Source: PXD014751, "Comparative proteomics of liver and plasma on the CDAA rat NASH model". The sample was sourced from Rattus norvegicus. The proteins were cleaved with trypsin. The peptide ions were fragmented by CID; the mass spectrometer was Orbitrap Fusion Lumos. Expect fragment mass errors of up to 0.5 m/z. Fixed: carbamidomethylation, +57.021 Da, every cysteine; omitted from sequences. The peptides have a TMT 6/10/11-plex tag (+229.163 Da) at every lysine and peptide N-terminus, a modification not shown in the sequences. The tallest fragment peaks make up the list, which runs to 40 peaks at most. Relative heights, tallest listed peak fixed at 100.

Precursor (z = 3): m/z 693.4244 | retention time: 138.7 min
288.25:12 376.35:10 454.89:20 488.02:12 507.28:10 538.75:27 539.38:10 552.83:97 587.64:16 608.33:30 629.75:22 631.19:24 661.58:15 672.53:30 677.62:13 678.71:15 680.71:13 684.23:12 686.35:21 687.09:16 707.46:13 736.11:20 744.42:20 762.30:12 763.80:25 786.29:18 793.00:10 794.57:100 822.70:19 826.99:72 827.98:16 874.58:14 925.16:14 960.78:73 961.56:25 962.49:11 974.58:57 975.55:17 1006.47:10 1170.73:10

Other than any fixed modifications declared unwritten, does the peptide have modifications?
Nope.

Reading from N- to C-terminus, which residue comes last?
K (lysine).

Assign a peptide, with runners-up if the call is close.
TYGKPVPGLVTMK (confidence 99%)

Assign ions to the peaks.
376.35 = y1, 454.89 = b4++, 488.02 = y7++, 507.28 = y2, 552.83 = b6++, 608.33 = y3, 629.75 = b8++, 677.62 = b9-H2O++, 686.35 = b9++, 707.46 = y4, 736.11 = b10++, 786.29 = b11++, 793.00 = y11++, 874.58 = y12++, 974.58 = y7, 975.55 = y7 iso1, 1170.73 = y9

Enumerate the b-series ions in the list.
b4, b6, b8, b9, b10 and b11.